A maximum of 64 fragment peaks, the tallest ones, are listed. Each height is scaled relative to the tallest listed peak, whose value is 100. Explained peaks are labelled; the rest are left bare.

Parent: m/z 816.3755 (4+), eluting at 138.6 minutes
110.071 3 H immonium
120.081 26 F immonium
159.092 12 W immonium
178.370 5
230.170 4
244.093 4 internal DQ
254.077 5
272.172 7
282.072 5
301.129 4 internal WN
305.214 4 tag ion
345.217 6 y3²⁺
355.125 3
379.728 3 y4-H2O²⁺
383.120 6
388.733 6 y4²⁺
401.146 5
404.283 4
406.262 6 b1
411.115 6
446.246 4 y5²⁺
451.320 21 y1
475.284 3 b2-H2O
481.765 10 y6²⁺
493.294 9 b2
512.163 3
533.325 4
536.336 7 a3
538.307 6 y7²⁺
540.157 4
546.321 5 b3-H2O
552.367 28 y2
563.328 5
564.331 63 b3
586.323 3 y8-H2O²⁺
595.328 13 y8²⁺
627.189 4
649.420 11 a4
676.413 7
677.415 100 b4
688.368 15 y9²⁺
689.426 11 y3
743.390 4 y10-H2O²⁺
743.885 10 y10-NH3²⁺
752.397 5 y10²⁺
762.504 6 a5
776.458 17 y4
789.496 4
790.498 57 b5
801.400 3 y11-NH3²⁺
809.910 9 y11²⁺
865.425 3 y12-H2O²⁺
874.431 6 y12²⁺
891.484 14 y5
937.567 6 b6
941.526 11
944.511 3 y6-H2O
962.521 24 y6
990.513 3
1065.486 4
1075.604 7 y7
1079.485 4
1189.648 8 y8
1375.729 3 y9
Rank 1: [TMTpro]-TSALLFS[Phospho]S[Phospho]DEEDQWNIADSHTK[TMTpro] - high, 99%
Backbone bonds with an ion: 18 of 21
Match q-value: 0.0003
From protein: WASH complex subunit 2 (Washc2, Q6PGL7)
Location: 607-628
Precursor neutral mass: 3261.473 Da
Stretches of unproven order: S7-E10

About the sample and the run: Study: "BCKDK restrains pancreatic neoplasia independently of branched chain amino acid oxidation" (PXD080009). Biological source: Mus musculus. Recorded for this sample: material: pancreas tissue; extract: phosphopeptide enrichment (Fe-NTA). Peptides were produced with trypsin as the protease. Mass spectrometer: Orbitrap Fusion Lumos. Fragmentation method: HCD.